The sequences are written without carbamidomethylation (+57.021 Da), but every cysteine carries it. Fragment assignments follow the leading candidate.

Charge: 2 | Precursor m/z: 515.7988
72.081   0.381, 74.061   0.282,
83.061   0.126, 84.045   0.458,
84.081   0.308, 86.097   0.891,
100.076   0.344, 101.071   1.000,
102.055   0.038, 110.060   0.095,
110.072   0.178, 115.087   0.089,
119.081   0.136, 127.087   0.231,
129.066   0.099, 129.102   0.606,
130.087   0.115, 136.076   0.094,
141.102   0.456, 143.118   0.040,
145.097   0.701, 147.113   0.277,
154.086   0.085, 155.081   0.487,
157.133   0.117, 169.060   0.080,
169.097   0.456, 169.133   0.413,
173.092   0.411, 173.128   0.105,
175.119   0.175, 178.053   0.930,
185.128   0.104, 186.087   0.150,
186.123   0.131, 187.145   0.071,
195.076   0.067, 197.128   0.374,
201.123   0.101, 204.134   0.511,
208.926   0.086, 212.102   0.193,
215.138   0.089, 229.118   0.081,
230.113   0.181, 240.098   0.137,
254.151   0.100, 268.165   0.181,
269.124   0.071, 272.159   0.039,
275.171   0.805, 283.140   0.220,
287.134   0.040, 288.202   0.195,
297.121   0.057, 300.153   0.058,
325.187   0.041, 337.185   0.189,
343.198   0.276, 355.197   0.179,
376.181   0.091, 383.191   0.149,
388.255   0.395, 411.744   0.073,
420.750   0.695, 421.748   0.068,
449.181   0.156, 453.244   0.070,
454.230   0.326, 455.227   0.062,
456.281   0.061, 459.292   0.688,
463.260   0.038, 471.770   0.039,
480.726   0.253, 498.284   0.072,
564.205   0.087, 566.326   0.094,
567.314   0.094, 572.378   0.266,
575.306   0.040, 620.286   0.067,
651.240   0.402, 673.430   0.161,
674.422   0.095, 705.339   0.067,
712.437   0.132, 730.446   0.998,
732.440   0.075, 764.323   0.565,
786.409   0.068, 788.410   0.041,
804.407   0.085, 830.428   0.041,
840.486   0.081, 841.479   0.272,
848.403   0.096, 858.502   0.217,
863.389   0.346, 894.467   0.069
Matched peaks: y1 147.113, y2 204.134, y3 275.171, y4 388.255, y5 459.292, y6 572.378, y7 673.430, y8 730.446, y9 858.502, b2 173.092, y1-H2O 129.102, y1-NH3 130.087, y2-H2O 186.123, y8-H2O 712.437, y9-H2O 840.486, y9-NH3 841.479, y9-H2O^2 420.750, y10-NH3^2 471.770, b2-H2O 155.081, b3-H2O 283.140, a2 145.097, internal-GTI-H2O 254.151, internal-TQG-H2O 269.124, internal-GTI 272.159, internal-TQG 287.134, internal-GTIA 343.198, T immonium 74.061, Q-NH3 immonium 84.045, K-NH3 immonium 84.081, L/I immonium 86.097, Q immonium 101.071
Candidate peptides:
  ATQGTIAIAGK | 0.99
Mods: none | Chemical formula: C44H79N13O15 | Precursor error: +1.2 ppm | Matched intensity: 52% | Protein match: Dipeptide/oligopeptide/nickel ABC transporter ATPase (RAM_41225, A0A9R0P5P4) | Measured neutral mass: 1029.583 Da

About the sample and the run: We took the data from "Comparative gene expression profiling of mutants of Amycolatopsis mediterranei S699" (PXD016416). Sample organism: Amycolatopsis mediterranei S699. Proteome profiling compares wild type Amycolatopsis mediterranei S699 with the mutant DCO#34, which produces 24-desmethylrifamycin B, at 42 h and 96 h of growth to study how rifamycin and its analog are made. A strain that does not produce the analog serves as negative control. Conditions of this sample: material: cells. The digesting enzyme was trypsin. Instrument | Q Exactive.